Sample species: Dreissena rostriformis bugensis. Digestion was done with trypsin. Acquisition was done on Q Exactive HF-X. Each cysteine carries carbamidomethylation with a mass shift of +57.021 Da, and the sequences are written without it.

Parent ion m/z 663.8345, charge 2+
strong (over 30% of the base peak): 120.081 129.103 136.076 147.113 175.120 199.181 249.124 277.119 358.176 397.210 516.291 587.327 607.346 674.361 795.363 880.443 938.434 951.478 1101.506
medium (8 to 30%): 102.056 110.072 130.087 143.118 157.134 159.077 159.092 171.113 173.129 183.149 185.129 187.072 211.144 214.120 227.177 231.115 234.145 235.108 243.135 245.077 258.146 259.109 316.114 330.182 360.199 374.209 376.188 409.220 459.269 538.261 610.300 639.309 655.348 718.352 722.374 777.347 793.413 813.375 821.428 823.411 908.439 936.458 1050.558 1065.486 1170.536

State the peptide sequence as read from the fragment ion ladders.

A precursor at m/z 663.8345 with charge 2+ means a neutral mass of 1325.654 Da.

Reading from the C-terminal end, the y series starts at water plus a proton (19.018):
y1 147.113: +128.095 = K
y2 234.145: +87.032 = S
y3 397.210: +163.065 = Y
y5 607.346: +210.136 = a gap that could be L/I + P
y6 722.374: +115.028 = D
y7 793.413: +71.039 = A
y8 880.443: +87.030 = S
y9 951.478: +71.035 = A
y10 1050.558: +99.080 = V
Delta (MH+ - last y): 276.10 = a gap that could be E + F

The b series goes from the N-terminus, and its starting value is a proton (1.007):
b2 277.119: +276.112 = a gap that could be E + F
b3 376.188: +99.069 = V

The steps fix {276.112}VASAD{210.136}YSK, where a mass stands for residues that they leave open.

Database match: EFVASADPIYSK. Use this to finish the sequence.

276.112 = EF (calculated 276.111)
210.136 = PI (calculated 210.137)
Whole peptide: calculated 1325.650 Da, measured 1325.654.

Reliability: 99%
Peaks accounted for: a1 (102.056), immonium F (120.081), y1-18 (129.103), y1-17 (130.087), immonium Y (136.076), int(VA-28) (143.118), y1 (147.113), int(AS) (159.077), int(VA) (171.113), int(PI-28) (183.149), int(AD) (187.072), int(PI) (211.144), y2 (234.145), a2 (249.124), int(VAS) (258.146), b2-18 (259.109), b2 (277.119), b3-18 (358.176), int(PIY) (374.209), b3 (376.188), y3 (397.210), y5 (607.346), y6 (722.374), y7 (793.413), y8 (880.443), y9 (951.478), y10 (1050.558)